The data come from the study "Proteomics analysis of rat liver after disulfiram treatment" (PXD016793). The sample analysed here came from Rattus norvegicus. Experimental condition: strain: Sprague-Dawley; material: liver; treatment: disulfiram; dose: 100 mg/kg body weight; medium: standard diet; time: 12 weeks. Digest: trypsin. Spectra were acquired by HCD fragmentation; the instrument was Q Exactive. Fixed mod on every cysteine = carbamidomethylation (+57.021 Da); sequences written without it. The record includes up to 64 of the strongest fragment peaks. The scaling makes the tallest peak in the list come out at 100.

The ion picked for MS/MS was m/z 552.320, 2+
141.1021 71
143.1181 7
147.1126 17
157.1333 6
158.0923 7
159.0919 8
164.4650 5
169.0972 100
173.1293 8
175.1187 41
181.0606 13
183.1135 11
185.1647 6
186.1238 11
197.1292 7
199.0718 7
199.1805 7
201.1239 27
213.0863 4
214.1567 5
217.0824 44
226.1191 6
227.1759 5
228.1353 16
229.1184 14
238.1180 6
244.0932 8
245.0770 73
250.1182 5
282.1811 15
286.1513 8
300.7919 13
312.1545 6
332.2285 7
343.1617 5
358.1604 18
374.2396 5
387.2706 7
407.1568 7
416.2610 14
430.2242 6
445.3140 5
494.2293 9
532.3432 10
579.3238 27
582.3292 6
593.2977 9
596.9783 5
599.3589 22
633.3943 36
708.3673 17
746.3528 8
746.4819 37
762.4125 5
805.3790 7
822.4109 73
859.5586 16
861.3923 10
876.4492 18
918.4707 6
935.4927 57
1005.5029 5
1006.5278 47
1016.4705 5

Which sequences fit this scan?
DELLTSLGKK - secure

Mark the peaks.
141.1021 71 unassigned
143.1181 7 unassigned
147.1126 17 y1
157.1333 6 unassigned
158.0923 7 unassigned
159.0919 8 unassigned
164.4650 5 unassigned
169.0972 100 unassigned
173.1293 8 unassigned
175.1187 41 unassigned
181.0606 13 unassigned
183.1135 11 unassigned
185.1647 6 unassigned
186.1238 11 unassigned
197.1292 7 unassigned
199.0718 7 unassigned
199.1805 7 unassigned
201.1239 27 unassigned
213.0863 4 unassigned
214.1567 5 unassigned
217.0824 44 a2
226.1191 6 unassigned
227.1759 5 unassigned
228.1353 16 unassigned
229.1184 14 unassigned
238.1180 6 unassigned
244.0932 8 unassigned
245.0770 73 b2
250.1182 5 unassigned
282.1811 15 unassigned
286.1513 8 unassigned
300.7919 13 unassigned
312.1545 6 unassigned
332.2285 7 y3
343.1617 5 unassigned
358.1604 18 b3
374.2396 5 unassigned
387.2706 7 unassigned
407.1568 7 unassigned
416.2610 14 unassigned
430.2242 6 unassigned
445.3140 5 y4
494.2293 9 unassigned
532.3432 10 y5
579.3238 27 unassigned
582.3292 6 unassigned
593.2977 9 unassigned
596.9783 5 unassigned
599.3589 22 unassigned
633.3943 36 y6
708.3673 17 unassigned
746.3528 8 unassigned
746.4819 37 y7
762.4125 5 unassigned
805.3790 7 unassigned
822.4109 73 unassigned
859.5586 16 y8
861.3923 10 unassigned
876.4492 18 unassigned
918.4707 6 unassigned
935.4927 57 unassigned
1005.5029 5 unassigned
1006.5278 47 unassigned
1016.4705 5 unassigned

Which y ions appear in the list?
y1, y3, y4, y5, y6, y7 and y8.